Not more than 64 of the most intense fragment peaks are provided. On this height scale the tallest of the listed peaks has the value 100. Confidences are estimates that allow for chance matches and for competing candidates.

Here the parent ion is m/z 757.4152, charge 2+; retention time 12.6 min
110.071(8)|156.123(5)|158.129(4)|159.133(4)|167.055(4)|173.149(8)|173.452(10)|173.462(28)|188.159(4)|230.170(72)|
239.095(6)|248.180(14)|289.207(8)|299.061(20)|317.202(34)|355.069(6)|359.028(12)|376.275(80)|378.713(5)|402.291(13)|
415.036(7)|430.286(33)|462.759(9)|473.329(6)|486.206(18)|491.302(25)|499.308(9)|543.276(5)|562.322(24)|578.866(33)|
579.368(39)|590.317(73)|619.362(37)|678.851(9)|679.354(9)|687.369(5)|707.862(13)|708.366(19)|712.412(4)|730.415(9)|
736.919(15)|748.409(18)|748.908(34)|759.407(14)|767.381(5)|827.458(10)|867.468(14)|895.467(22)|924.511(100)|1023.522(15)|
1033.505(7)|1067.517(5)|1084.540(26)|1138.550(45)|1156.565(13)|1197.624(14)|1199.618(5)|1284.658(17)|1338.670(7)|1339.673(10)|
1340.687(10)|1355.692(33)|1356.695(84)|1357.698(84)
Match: (tmt)-SLC(cam)PAHQDK(tmt), probability 0.99
Mods: a TMT 6/10/11-plex tag on the N-terminus, carbamidomethylation on C3 and a TMT 6/10/11-plex tag on K9
Elemental formula: C59[13C]8H110N16[15N]2O19S
Error: +2.2 ppm
Source protein: Semenogelin-1 (SEMG1, P04279)
Organism: Homo sapiens
Precursor neutral mass: 1512.816 Da
Identified fragments:
110.071(8) = imm H|156.123(5) = unknown|158.129(4) = unknown|159.133(4) = unknown|167.055(4) = unknown|173.149(8) = unknown|173.452(10) = unknown|173.462(28) = unknown|188.159(4) = unknown|230.170(72) = tag ion|
239.095(6) = unknown|248.180(14) = unknown|289.207(8) = a1|299.061(20) = unknown|317.202(34) = b1|355.069(6) = unknown|359.028(12) = unknown|376.275(80) = y1|378.713(5) = y4(2+)|402.291(13) = a2|
415.036(7) = unknown|430.286(33) = b2|462.759(9) = y6(2+)|473.329(6) = unknown|486.206(18) = unknown|491.302(25) = y2|499.308(9) = unknown|543.276(5) = unknown|562.322(24) = a3|578.866(33) = unknown|
579.368(39) = unknown|590.317(73) = b3|619.362(37) = y3|678.851(9) = unknown|679.354(9) = unknown|687.369(5) = b4|707.862(13) = unknown|708.366(19) = unknown|712.412(4) = unknown|730.415(9) = unknown|
736.919(15) = unknown|748.409(18) = parent-18(2+)|748.908(34) = unknown|759.407(14) = unknown|767.381(5) = unknown|827.458(10) = y5|867.468(14) = a6|895.467(22) = b6|924.511(100) = y6|1023.522(15) = b7|
1033.505(7) = unknown|1067.517(5) = y7-17|1084.540(26) = y7|1138.550(45) = b8|1156.565(13) = unknown|1197.624(14) = y8|1199.618(5) = unknown|1284.658(17) = unknown|1338.670(7) = unknown|1339.673(10) = unknown|
1340.687(10) = unknown|1355.692(33) = unknown|1356.695(84) = unknown|1357.698(84) = unknown

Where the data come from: Sampled organism(s): Homo sapiens. Recorded for this sample: material: sperm from semen; clinical group: normal. Proteins were proteolysed with trypsin. Setup: Orbitrap Fusion, HCD.